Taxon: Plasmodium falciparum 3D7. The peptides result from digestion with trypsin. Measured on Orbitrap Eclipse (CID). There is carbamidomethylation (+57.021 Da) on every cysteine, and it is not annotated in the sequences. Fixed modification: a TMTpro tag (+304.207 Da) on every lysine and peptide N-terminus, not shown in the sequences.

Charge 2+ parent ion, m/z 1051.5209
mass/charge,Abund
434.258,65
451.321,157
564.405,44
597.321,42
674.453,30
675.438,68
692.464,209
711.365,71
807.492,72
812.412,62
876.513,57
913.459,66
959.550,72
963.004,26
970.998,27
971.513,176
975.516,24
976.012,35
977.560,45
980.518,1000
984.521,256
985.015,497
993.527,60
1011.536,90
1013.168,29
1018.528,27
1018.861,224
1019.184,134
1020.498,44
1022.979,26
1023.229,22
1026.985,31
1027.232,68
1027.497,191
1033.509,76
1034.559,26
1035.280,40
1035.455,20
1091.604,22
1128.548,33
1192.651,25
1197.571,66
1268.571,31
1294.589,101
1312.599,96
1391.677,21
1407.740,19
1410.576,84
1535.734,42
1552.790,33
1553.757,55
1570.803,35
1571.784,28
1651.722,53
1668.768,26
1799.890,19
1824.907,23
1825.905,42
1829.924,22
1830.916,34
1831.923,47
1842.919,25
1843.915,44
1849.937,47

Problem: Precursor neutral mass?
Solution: 2101.027 Da, obtained as 2 × (m/z − 1.00728).

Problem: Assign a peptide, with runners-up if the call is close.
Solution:
* EYNTTNTS[Phospho]DQLK	almost certain, 98%

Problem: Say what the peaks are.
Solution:
451.321  y1
564.405  y2
692.464  y3
807.492  y4
1391.677  y9
434.258  b1
597.321  b2
711.365  b3
812.412  b4
913.459  b5
1027.497  b6
1128.548  b7
1410.576  b9
1651.722  b11
674.453  y3-H2O
675.438  y3-NH3
876.513  y5-H3PO4
977.560  y6-H3PO4
1091.604  y7-H3PO4
1192.651  y8-H3PO4
1407.740  y10-H3PO4
1570.803  y11-H3PO4
1197.571  b8-H3PO4
1312.599  b9-H3PO4

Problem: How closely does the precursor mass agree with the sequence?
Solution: Calculated m/z 1051.5186 implies an error of +2.2 ppm.

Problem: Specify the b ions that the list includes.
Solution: b1, b2, b3, b4, b5, b6, b7, b9 and b11.

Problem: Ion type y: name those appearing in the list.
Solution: y1, y2, y3, y4 and y9.